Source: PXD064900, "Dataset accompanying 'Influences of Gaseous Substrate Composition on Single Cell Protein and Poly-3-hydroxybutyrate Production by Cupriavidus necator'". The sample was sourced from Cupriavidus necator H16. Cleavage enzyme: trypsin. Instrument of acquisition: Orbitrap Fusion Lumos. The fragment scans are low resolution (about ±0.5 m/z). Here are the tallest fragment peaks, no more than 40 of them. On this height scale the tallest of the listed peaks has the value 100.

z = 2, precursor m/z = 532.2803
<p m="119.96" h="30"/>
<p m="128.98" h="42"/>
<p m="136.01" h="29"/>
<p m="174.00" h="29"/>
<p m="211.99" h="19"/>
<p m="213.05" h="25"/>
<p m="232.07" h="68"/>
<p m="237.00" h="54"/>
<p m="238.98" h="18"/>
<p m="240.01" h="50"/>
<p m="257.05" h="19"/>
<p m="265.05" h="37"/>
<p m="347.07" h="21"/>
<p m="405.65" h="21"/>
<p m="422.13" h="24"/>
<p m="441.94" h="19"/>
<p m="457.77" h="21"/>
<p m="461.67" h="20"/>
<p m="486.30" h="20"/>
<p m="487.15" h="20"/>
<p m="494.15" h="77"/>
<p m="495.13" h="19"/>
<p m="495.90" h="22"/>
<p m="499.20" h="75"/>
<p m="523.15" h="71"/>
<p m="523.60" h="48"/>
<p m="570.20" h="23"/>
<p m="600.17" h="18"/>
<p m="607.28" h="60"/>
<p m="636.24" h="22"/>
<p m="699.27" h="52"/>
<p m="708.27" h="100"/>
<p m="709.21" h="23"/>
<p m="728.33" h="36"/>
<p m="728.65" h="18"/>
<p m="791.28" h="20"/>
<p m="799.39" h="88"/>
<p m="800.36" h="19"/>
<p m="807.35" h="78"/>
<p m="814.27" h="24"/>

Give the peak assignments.
  232.07 y2
  347.07 y3
  494.15 y4
  607.28 y5
  708.27 y6
  807.35 y7
  257.05 b2
  570.20 b5
  238.98 b2-H2O
  240.01 b2-NH3
  699.27 b6-H2O
  814.27 b7-H2O
  523.15 p-H2O++
  119.96 imm(F)
  495.13 y4 13C
  709.21 y6 13C

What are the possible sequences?
QQVTLFDGR
Chance of being right: 0.99

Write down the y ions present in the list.
y2, y3, y4, y5, y6 and y7.

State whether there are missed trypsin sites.
No missed cleavages.

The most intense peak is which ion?
The signal at m/z 708.27 corresponds to y6, namely the last 6 residues (TLFDGR), charge 1+.